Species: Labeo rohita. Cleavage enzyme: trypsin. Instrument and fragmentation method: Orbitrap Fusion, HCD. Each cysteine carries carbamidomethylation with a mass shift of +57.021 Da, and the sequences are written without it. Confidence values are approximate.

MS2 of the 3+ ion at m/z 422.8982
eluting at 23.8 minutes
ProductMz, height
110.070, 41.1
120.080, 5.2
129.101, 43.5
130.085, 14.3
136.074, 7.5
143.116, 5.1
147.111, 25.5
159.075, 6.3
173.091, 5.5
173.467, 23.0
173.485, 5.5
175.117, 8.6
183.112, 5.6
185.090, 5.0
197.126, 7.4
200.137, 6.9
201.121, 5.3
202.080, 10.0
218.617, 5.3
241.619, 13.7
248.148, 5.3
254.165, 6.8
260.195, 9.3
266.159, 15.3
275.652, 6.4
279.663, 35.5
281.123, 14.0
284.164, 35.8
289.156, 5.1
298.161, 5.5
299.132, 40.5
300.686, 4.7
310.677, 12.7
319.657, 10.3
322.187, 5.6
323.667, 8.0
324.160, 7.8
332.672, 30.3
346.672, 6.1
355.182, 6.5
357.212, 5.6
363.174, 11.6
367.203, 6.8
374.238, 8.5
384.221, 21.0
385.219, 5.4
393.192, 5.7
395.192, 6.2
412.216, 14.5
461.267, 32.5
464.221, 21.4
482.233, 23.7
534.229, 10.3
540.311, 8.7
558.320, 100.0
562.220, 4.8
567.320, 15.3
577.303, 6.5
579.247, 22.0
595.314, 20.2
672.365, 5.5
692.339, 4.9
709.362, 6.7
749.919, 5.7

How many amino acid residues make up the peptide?
It contains 11 residues.

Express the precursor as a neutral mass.
1265.673 Da, calculated as (m/z − 1.00728) × 3.

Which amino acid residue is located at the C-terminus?
Lysine, symbol K.

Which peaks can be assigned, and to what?
147.111  y1
260.195  y2
374.238  y3
461.267  y4
558.320  y5
279.663  y5 2+
672.365  y6
266.159  b2
367.203  b3
482.233  b4
241.619  b4 2+
595.314  b5
298.161  b5 2+
709.362  b6
355.182  b6 2+
129.101  y1-H2O
130.085  y1-NH3
357.212  y3-NH3
540.311  y5-H2O
384.221  y7-H2O 2+
248.148  b2-H2O
464.221  b4-H2O
577.303  b5-H2O
289.156  b5-H2O 2+
692.339  b6-NH3
346.672  b6-NH3 2+
395.192  b7-NH3 2+
567.320  a5
185.090  internal PS
202.080  internal SN
281.123  internal NPS-H2O
299.132  internal NPS
412.216  internal LNPS
110.070  imm(H)

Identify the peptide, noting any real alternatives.
HKTDLNPSNLK
Estimated probability: 99%
Other candidates: -

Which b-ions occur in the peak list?
b2, b3, b4, b5 and b6.

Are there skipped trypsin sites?
1 altogether: after K2.

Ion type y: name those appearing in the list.
y1, y2, y3, y4, y5 and y6.